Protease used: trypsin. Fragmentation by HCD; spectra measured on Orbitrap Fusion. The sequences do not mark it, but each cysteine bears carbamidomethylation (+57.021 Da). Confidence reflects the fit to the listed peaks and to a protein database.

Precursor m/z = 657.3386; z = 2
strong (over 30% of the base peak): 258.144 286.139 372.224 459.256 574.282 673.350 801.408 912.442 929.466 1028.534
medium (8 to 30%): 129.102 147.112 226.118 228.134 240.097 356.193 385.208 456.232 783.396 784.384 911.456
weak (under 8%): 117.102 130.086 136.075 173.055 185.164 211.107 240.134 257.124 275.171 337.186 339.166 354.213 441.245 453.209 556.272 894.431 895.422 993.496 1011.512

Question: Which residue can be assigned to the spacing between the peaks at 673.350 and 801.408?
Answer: The peaks are 128.058 apart, matching glutamine (Q) with residue mass 128.059.

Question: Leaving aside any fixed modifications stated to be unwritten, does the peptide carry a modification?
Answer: No, none.

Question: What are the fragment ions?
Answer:
m/z 286.139: b3
m/z 372.224: y3
m/z 459.256: y4
m/z 1028.534: y9
m/z 929.466: y8
m/z 801.408: y7
m/z 912.442: y8-NH3
m/z 574.282: y5
m/z 673.350: y6
m/z 258.144: a3
m/z 784.384: y7-NH3
m/z 228.134: internal VQ
m/z 226.118: internal PQ
m/z 911.456: y8-H2O
m/z 385.208: b4
m/z 456.232: y8-H2O^2
m/z 356.193: internal VQQ
m/z 147.112: y1
m/z 129.102: y1-H2O
m/z 783.396: y7-H2O
m/z 257.124: internal QQ
m/z 173.055: b2
m/z 275.171: y2
m/z 354.213: y3-H2O
m/z 441.245: y4-H2O
m/z 130.086: y1-NH3
m/z 556.272: y5-H2O
m/z 1011.512: y9-NH3

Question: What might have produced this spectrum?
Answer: DGIVQQVDSPQK
Confidence: confident

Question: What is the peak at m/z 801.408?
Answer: The ion at m/z 801.408 is y7, corresponding to the last 7 residues (QVDSPQK), charge 1+.